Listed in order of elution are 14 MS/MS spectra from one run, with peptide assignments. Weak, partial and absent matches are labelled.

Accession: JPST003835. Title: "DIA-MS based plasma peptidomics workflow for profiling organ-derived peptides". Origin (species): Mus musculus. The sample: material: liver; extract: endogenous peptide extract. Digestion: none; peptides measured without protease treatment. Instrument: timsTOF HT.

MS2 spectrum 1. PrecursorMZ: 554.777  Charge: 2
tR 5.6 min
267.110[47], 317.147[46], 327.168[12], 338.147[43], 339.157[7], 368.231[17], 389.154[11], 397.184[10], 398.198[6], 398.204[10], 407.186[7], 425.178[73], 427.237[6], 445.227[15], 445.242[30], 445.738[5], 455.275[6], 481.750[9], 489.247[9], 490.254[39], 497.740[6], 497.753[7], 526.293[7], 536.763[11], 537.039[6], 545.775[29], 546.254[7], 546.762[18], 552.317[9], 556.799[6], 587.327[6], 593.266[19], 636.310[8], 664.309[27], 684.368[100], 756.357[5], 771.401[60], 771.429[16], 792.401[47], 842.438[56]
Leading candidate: [Acetyl]-SHASPAAKPSN
ID confidence: confident, 99%
Competing matches: none in contention
Elemental formula: C46H73N15O17
Calculated mass: 1107.5309 Da
Fragment annotation: 267.110 = b2; 317.147 = y3; 327.168 = int(ASPA); 338.147 = b3; 368.231 = int(PAAK); 397.184 = a4; 425.178 = b4; 445.227 = b9^2; 445.242 = y4; 490.254 = y10^2; 545.775 = parent-H2O^2; 552.317 = int(PAAKPS); 593.266 = b6; 636.310 = a7; 664.309 = b7; 684.368 = y7; 771.401 = y8; 792.401 = b8; 842.438 = y9

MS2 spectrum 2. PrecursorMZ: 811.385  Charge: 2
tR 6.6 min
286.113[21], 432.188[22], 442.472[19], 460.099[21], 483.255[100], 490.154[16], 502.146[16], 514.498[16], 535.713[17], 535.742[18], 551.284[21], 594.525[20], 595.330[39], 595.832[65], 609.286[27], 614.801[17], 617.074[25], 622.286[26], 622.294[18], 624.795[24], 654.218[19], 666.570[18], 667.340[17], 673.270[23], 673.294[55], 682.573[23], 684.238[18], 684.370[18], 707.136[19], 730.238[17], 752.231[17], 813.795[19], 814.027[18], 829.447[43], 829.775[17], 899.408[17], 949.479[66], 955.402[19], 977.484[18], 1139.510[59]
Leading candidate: KEPQPSGPQPSGGAGGGGG
ID confidence: possible, 60%
Competing matches: none in contention
Fragment annotation: 432.188 = y7; 483.255 = b4; 667.340 = b6; 673.294 = y10; 949.479 = b9; 1139.510 = y15

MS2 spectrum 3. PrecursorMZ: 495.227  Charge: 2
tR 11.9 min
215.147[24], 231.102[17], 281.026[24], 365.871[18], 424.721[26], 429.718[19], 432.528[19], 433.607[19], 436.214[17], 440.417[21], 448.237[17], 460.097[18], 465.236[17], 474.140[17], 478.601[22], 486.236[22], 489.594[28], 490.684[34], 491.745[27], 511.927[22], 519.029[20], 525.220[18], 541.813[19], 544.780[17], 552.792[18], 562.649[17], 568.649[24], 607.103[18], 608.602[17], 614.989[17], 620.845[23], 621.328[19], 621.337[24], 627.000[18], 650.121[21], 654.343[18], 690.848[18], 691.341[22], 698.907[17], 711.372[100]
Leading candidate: M[Oxidation]MFVKSSGS
ID confidence: possible, 60%
Competing matches: MM[Oxidation]FVKSSGS [unlikely, 30%]
Localization is not certain.
Fragment annotation, taking the likeliest candidate: 465.236 = y5; 525.220 = b4; 711.372 = y7

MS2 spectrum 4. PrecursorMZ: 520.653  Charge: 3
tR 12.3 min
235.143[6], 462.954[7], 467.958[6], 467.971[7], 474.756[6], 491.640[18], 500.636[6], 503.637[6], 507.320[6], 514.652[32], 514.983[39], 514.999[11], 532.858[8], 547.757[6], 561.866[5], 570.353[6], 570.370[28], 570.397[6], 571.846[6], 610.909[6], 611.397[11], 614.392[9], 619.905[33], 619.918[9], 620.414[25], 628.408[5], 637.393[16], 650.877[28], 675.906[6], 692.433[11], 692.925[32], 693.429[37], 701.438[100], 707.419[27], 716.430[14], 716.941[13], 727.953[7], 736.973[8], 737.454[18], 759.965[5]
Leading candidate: SAYVARLSARPKIK
ID confidence: probable, 90%
Competing matches: none in contention
Elemental formula: C70H122N22O18
Calculated mass: 1558.9307 Da
Fragment annotation: 467.958 = y12^3; 491.640 = y13^3; 514.652 = parent-H2O^3; 514.983 = parent-H2O^3 isotope; 570.370 = y10^2; 611.397 = y11-NH3^2; 619.905 = y11^2; 650.877 = b12^2; 692.433 = y12-H2O^2; 692.925 = y12-NH3^2; 693.429 = y12-NH3^2 isotope; 701.438 = y12^2; 707.419 = b13^2; 727.953 = y13-H2O^2

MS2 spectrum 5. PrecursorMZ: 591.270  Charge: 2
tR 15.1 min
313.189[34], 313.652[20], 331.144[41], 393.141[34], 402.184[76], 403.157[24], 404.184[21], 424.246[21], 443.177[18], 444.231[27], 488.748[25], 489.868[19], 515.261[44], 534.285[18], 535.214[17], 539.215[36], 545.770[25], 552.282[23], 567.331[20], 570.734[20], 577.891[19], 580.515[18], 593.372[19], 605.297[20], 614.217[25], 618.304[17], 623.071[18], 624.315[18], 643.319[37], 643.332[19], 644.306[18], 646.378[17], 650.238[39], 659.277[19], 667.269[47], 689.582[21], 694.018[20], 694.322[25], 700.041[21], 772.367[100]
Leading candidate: MAQALQEYNN
ID confidence: confident, 99%
Competing matches: none in contention
Elemental formula: C49H76N14O18S
Calculated mass: 1180.5183 Da
Fragment annotation: 313.189 = int(QAL); 331.144 = b3; 393.141 = y3-NH3; 402.184 = b4; 515.261 = b5; 535.214 = int(QEYN); 539.215 = y4; 643.319 = b6; 650.238 = y5-NH3; 667.269 = y5; 772.367 = b7

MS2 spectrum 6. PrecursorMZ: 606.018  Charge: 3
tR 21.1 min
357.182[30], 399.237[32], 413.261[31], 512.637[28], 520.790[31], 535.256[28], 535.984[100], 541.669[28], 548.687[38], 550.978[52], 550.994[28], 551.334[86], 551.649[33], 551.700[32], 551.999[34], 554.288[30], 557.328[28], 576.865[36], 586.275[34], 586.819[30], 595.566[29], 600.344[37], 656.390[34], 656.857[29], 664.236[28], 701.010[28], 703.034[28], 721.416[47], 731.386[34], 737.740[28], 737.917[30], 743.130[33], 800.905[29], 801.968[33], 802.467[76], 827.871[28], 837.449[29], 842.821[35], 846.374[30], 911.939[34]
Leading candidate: NVKKILESDRKEPLF
ID confidence: probable, 90%
Competing matches: none in contention
Elemental formula: C82H138N22O24
Calculated mass: 1815.0254 Da
Fragment annotation: 413.261 = b7^2; 600.344 = parent-NH3^3; 656.390 = b11^2; 737.917 = y12^2; 801.968 = y13^2

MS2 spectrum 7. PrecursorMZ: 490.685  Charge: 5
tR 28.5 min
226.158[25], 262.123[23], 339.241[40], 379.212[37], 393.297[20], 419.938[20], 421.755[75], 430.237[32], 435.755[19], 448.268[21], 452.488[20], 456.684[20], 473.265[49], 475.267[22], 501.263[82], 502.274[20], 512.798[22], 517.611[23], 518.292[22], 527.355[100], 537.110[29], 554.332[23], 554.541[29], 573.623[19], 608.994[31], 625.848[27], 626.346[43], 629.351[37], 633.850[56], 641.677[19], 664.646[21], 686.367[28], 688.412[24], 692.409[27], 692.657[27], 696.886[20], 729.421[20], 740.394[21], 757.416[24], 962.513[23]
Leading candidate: GRTWKGAIFGGFKSKDSVPKLVA
ID confidence: probable, 90%
Competing matches: none in contention
Elemental formula: C114H181N31O29
Calculated mass: 2448.3641 Da
Fragment annotation: 262.123 = int(FGG); 339.241 = int(PKL); 379.212 = b7^2; 435.755 = b8^2; 473.265 = a4; 501.263 = b4; 527.355 = y5; 629.351 = b5; 641.677 = b18^3; 686.367 = b6; 688.412 = y13^2; 729.421 = a7; 740.394 = b7-NH3; 757.416 = b7

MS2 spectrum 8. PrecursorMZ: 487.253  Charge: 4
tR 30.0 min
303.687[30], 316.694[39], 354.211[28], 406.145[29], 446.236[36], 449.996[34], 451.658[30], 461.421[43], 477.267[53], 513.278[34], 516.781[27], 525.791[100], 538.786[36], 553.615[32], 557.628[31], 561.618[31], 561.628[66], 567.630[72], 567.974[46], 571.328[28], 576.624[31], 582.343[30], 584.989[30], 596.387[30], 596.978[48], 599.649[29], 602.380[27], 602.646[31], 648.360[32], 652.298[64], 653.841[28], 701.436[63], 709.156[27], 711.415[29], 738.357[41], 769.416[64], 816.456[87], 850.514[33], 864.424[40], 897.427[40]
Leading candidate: GTSYKDLMPHDLARAALS
ID confidence: probable, 90%
Competing matches: none in contention
Elemental formula: C84H136N24O27S
Calculated mass: 1944.9727 Da
Fragment annotation: 477.267 = y9^2; 513.278 = y14^3; 516.781 = y10-H2O^2; 525.791 = y10^2; 567.630 = y15^3; 571.328 = y6-NH3; 576.624 = b16^3; 652.298 = b6; 701.436 = y7; 769.416 = y14^2; 816.456 = y8; 864.424 = b16^2

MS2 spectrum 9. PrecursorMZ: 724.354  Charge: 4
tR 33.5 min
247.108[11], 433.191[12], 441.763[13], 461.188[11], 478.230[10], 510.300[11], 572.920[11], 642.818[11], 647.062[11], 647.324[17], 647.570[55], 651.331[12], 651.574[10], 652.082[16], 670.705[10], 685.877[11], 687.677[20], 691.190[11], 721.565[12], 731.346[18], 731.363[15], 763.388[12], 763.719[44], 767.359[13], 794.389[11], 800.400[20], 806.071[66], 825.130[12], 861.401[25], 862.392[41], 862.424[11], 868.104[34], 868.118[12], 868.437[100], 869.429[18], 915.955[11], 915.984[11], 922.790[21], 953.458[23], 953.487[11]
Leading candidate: EYWQNLRIASGRPYNPSMSRPDAW
ID confidence: probable, 90%
Competing matches: none in contention
Elemental formula: C129H188N38O37S
Calculated mass: 2893.3718 Da
Fragment annotation: 461.188 = b3-H2O; 651.331 = y22^4; 687.677 = y18^3; 731.346 = y6; 763.388 = y20^3; 806.071 = y21^3; 862.392 = y7; 868.104 = y22^3; 868.437 = y22^3 isotope; 915.955 = b15-H2O^2

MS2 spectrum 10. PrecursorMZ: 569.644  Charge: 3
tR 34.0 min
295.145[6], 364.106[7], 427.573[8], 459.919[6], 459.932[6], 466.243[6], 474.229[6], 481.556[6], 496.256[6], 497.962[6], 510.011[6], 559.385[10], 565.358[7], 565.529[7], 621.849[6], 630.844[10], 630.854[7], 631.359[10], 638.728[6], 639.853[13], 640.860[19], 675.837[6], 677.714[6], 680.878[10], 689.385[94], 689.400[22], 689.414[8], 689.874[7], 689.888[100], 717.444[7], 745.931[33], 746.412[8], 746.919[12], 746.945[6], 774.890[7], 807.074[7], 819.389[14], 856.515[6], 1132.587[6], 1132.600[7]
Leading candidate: TDLPSTFEEKSIIKV
ID confidence: probable, 90%
Competing matches: none in contention
Elemental formula: C77H127N17O26
Calculated mass: 1705.9138 Da
Fragment annotation: 559.385 = y5; 640.860 = y11^2; 680.878 = y12-NH3^2; 689.385 = y12^2; 745.931 = y13^2

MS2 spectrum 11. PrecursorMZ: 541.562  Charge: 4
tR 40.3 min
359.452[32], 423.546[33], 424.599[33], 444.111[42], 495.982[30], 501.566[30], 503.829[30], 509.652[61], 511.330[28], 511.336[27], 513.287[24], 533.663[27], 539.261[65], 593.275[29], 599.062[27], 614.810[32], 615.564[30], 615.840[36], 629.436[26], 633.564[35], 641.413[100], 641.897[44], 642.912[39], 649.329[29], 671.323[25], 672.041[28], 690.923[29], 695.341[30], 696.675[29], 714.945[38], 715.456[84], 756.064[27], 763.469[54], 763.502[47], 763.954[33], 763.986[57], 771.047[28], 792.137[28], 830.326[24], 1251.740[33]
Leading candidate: FGSGFAAPFFIVRHQLLKK
ID confidence: probable, 90%
Competing matches: none in contention
Elemental formula: C106H159N27O22
Calculated mass: 2162.2153 Da
Fragment annotation: 511.336 = y8^2; 629.436 = y5; 641.413 = y10^2; 714.945 = y11^2; 763.469 = y12^2

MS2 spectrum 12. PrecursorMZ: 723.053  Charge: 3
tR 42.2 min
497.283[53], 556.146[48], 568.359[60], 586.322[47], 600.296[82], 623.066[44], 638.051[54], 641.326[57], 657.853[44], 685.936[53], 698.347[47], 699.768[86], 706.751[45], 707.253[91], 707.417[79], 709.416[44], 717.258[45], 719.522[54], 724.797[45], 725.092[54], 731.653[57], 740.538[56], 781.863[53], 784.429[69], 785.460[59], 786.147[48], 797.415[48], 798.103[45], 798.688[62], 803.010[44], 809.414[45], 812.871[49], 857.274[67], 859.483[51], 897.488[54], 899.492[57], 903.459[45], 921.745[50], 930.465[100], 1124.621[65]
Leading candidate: PFVELETNLPASRIPAGLEN
ID confidence: possible, 60%
Competing matches: none in contention
Fragment annotation: 586.322 = b5; 600.296 = y6; 784.429 = b14^2; 859.483 = b16-H2O^2; 903.459 = y17-H2O^2; 930.465 = b8; 1124.621 = y11

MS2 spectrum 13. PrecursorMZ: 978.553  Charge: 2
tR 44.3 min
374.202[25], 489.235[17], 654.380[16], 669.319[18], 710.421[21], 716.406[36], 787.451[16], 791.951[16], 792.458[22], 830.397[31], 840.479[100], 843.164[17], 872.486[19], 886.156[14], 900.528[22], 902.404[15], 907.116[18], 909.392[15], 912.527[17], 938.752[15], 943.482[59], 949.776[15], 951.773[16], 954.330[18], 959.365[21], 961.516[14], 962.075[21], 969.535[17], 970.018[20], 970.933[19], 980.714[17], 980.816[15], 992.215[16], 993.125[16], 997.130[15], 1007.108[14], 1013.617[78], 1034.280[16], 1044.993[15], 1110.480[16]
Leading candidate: YIPSRVALILQNVDLQN
ID confidence: confident, 99%
Competing matches: none in contention
Elemental formula: C88H146N24O26
Calculated mass: 1955.0840 Da
Fragment annotation: 374.202 = b3; 489.235 = y4; 716.406 = b6; 787.451 = b7; 791.951 = b14^2; 792.458 = b14^2 isotope; 830.397 = y7; 840.479 = y15^2; 900.528 = b8; 912.527 = b16^2; 943.482 = y8; 969.535 = parent-H2O^2; 970.018 = parent-NH3^2; 1013.617 = b9

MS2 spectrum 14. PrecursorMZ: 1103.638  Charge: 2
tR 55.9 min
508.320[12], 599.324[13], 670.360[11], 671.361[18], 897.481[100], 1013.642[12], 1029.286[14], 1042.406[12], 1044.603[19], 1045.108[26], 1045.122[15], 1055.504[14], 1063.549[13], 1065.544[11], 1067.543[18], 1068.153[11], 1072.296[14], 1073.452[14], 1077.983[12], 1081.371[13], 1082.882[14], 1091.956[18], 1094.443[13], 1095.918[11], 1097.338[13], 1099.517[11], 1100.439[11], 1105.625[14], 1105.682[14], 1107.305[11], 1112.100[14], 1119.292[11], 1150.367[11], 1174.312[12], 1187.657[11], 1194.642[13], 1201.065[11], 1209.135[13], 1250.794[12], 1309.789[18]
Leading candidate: APPSVFAQVPQAPPVLVFKLT
ID confidence: probable, 90%
Competing matches: none in contention
Elemental formula: C107H168N24O26
Calculated mass: 2205.2562 Da
Fragment annotation: 508.320 = y4; 599.324 = b6; 670.360 = b7; 897.481 = b9; 1013.642 = y9; 1309.789 = y12